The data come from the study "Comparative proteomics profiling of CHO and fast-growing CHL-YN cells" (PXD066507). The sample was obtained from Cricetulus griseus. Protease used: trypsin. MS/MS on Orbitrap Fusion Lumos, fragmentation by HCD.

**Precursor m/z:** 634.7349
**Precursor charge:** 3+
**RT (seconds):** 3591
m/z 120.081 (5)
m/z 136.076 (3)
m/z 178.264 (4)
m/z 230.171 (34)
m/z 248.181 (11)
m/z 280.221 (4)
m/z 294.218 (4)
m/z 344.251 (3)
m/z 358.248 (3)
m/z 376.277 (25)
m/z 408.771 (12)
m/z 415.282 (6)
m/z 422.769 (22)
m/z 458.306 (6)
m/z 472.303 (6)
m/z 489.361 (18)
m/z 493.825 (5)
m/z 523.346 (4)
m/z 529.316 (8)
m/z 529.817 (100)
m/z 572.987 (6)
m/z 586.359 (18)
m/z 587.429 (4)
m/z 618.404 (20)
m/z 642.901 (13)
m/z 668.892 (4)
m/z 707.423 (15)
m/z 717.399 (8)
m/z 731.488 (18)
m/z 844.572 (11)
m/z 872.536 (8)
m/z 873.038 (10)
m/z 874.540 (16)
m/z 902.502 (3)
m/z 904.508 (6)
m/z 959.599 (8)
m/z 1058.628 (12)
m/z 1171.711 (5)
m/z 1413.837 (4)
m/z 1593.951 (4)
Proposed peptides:
- [+229.1629]-K[+229.1629]QEVDILELK[+229.1629]: 99%
Modifications: a TMT 6/10/11-plex tag on the N-terminus, a TMT 6/10/11-plex tag on K1 and a TMT 6/10/11-plex tag on K10 | Elemental formula: C78[13C]12H155N16[15N]3O24 | Intensity explained: 71% | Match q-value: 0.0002 | Stretches of unproven order: none
Interpreted peaks: 230.171 [cleaved tag], 294.218 [b1++], 358.248 [b2++], 376.277 [y1], 422.769 [b3++], 472.303 [b4++], 489.361 [y2], 529.817 [b5++], 586.359 [b6++], 587.429 [b1], 618.404 [y3], 642.901 [b7++], 707.423 [b8++], 731.488 [y4], 844.572 [y5], 959.599 [y6], 1058.628 [b5], 1171.711 [b6], 1413.837 [b8]